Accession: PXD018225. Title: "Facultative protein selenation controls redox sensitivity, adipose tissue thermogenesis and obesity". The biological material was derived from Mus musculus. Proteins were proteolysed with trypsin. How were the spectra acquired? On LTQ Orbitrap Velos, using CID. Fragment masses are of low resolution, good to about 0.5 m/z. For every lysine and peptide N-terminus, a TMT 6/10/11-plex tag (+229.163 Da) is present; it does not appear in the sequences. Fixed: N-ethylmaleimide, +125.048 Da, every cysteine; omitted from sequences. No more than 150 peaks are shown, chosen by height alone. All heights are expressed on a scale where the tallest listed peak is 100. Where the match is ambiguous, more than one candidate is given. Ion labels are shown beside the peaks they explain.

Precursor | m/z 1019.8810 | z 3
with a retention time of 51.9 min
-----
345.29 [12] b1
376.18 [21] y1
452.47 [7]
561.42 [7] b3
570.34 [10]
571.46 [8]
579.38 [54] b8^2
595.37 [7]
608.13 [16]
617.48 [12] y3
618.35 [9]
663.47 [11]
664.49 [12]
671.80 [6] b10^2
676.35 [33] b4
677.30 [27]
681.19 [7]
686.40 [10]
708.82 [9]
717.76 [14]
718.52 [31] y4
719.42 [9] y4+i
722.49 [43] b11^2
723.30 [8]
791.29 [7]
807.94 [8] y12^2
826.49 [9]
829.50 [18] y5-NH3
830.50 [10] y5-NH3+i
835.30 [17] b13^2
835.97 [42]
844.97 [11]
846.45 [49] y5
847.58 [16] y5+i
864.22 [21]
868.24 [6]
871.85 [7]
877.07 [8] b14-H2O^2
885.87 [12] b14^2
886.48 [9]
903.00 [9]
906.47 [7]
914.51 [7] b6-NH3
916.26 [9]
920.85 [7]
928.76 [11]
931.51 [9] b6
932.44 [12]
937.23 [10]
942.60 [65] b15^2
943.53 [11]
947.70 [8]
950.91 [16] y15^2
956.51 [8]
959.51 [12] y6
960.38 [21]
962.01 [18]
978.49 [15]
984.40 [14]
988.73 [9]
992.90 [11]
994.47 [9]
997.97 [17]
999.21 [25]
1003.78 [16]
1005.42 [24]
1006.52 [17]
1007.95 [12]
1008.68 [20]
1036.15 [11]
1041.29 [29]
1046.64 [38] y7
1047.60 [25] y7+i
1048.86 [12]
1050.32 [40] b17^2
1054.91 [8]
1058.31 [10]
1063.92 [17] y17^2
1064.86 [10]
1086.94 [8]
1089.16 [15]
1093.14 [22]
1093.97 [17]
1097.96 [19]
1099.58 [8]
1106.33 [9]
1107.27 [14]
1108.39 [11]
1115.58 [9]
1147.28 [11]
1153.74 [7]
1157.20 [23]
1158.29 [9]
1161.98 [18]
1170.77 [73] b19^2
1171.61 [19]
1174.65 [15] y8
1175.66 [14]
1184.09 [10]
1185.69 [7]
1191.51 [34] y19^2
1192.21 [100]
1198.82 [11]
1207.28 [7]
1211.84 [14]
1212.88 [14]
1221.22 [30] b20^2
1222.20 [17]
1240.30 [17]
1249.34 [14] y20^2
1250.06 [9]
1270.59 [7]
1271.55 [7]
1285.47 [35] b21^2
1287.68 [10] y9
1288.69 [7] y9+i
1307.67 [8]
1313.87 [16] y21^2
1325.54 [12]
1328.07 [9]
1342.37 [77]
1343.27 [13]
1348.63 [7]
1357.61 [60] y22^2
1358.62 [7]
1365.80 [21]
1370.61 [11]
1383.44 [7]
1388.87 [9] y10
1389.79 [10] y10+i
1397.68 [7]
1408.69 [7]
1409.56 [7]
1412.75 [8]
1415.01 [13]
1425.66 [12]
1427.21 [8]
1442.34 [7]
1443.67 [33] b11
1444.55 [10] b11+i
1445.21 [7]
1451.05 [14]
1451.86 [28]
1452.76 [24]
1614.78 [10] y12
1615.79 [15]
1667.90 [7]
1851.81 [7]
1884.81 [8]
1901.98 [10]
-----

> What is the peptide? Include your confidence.
DSEDRVPEGQTPETLQSLQTQLK (0.99)

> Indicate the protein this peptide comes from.
Angiopoietin-related protein 4 (Angptl4, Q9Z1P8), residues 92 to 114.

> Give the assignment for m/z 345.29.
Ion: b1. m/z: 345.29. Corresponds to the first residue (D), charge 1+.

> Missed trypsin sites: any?
After R5; 1 in total.

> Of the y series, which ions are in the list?
y1, y3, y4, y5, y6, y7, y8, y9, y10, y12, y15, y17, y19, y20, y21 and y22.